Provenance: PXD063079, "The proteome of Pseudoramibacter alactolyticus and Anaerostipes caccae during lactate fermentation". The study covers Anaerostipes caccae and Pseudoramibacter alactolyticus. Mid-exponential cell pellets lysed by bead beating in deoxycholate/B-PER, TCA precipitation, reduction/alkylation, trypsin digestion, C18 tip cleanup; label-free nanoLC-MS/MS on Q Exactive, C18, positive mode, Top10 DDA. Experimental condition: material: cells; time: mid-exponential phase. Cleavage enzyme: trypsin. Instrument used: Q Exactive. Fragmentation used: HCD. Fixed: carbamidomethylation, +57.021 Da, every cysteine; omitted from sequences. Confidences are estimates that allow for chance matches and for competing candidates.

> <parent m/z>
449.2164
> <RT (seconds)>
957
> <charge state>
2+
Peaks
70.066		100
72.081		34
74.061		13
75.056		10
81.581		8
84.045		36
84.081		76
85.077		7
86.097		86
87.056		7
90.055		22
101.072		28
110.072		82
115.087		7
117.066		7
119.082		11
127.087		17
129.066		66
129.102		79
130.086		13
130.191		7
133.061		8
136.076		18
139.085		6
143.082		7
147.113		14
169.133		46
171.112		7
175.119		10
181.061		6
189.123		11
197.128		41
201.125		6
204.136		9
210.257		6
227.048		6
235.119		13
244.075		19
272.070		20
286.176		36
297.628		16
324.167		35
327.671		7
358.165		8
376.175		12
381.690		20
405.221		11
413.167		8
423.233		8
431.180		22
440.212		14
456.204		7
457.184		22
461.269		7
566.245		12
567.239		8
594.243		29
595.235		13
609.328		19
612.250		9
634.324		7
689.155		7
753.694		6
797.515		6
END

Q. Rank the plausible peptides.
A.
1) QCSVHPVA [very strong, 99%]

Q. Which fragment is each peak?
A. 90.055 -> y1; 189.123 -> y2; 286.176 -> y3; 423.233 -> y4; 609.328 -> y6; 612.250 -> b5; 171.112 -> y2-18; 405.221 -> y4-18; 376.175 -> y7-18^2+; 272.070 -> b2-17; 457.184 -> b4-18; 594.243 -> b5-18; 595.235 -> b5-17; 297.628 -> b5-18^2+; 101.072 -> a1; 440.212 -> parent-18^2+; 324.167 -> int SVH; 70.066 -> P immonium; 72.081 -> V immonium; 84.045 -> Q-17 immonium; 110.072 -> H immonium

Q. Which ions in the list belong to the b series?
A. b5.

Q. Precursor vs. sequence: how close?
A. From the calculated m/z, 449.2160, an error of +0.9 ppm follows.